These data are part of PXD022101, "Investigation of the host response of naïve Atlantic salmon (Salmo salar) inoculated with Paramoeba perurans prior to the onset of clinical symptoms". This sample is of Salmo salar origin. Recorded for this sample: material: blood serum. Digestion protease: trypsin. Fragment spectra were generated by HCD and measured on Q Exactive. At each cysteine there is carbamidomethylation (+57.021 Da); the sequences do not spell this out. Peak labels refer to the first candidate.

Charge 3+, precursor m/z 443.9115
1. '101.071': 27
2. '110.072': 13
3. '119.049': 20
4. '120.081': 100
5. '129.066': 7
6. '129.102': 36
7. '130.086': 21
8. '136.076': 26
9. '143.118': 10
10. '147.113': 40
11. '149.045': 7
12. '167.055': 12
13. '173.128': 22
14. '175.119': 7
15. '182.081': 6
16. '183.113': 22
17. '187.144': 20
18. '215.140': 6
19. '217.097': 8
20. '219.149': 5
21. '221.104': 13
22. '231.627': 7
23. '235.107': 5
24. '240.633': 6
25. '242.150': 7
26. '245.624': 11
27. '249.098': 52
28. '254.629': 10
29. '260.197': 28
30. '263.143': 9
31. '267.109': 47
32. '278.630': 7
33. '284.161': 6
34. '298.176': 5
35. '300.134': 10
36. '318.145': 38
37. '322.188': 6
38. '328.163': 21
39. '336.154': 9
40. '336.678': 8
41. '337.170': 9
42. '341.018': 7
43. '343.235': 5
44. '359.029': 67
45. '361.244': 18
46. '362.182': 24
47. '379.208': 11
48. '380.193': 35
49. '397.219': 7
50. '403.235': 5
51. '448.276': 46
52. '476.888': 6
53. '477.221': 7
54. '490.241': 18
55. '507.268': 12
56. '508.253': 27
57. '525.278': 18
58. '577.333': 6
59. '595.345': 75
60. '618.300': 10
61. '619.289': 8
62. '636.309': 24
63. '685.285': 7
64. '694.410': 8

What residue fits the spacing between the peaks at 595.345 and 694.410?
They sit 99.065 apart, and that matches valine (V) (residue mass 99.068).

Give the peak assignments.
147.113 y1 +K, 260.197 y2 +L, 361.244 y3 +T, 448.276 y4 +S, 595.345 y5 +F, 298.176 y5++, 694.410 y6 +V, 267.109 b2 +EH, 380.193 b3 +L, 508.253 b4 +Q, 254.629 b4++, 636.309 b5 +Q, 129.102 y1-H2O, 130.086 y1-NH3, 343.235 y3-H2O, 577.333 y5-H2O, 249.098 b2-H2O, 362.182 b3-H2O, 490.241 b4-H2O, 245.624 b4-H2O++, 618.300 b5-H2O, 619.289 b5-NH3, 187.144 int. TL-CO, 215.140 int. TL, 217.097 int. FS-H2O, 235.107 int. FS, 242.150 int. LQ, 318.145 int. FST-H2O, 336.154 int. FST, 379.208 int. HLQ, 507.268 int. HLQQ, 101.071 Q immonium, 110.072 H immonium, 120.081 F immonium

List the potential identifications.
EHLQQVFSTLK
Probability correct: 0.99
Alternatives: nothing close

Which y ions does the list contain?
y1, y2, y3, y4, y5 and y6.